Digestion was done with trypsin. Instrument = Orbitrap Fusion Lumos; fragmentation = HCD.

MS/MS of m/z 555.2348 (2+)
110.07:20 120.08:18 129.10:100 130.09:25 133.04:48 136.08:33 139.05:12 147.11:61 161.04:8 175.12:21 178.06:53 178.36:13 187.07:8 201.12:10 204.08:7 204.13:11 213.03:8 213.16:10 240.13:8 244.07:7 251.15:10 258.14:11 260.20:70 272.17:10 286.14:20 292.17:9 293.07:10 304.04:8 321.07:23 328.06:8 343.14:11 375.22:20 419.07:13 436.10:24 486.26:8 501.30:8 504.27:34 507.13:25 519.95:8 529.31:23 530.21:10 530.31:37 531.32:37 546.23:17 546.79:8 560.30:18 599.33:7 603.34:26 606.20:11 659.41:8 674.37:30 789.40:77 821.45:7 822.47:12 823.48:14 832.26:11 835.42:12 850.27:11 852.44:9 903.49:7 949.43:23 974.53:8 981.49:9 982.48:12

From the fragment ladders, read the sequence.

Precursor neutral mass is 1108.455 Da (m/z 555.2348, charge state 2+).

y ladder from the C-terminus, baseline water + proton = 19.018:
y1 147.11: +128.09 = K
y2 260.20: +113.09 = L/I
y3 375.22: +115.02 = D
y4 504.27: +129.05 = E
y5 603.34: +99.07 = V
y6 674.37: +71.03 = A
y7 789.40: +115.03 = D
y8 949.43: +160.03 = C(+57.02)
Gap from the last y ion to MH+: 160.03 = C(+57.02)

b series, read from the N-terminus, beginning at a proton (1.007):
b2 321.07: +320.06 = perhaps C(+57.02) + C(+57.02)
b3 436.10: +115.03 = D
b4 507.13: +71.03 = A
b5 606.20: +99.07 = V
b7 850.27: +244.07 = a gap (could be D + E, or M(+15.99) + P, in either order)
Taking water and the last b ion from MH+ leaves 241.18 = a gap (could be K + L/I, in either order)

Matched to C[Carbamidomethyl]C[Carbamidomethyl]DAVEDIK, 1108.453 Da calc. These steps cannot tell L from I.

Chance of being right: 0.99
Peaks accounted for: 129.10: y(1)-H2O+, 789.40: y(7)+, 260.20: y(2)+, 147.11: y(1)+, 133.04: a(1)+, 504.27: y(4)+, 674.37: y(6)+, 603.34: y(5)+, 507.13: b(4)+, 130.09: y(1)-NH3+, 436.10: b(3)+, 949.43: y(8)+, 321.07: b(2)+, 375.22: y(3)+, 286.14: int(DAV), 546.23: p-H2O++, 606.20: b(5)+, 850.27: b(7)+, 832.26: b(7)-H2O+, 293.07: a(2)+, 187.07: int(DA), 486.26: y(4)-H2O+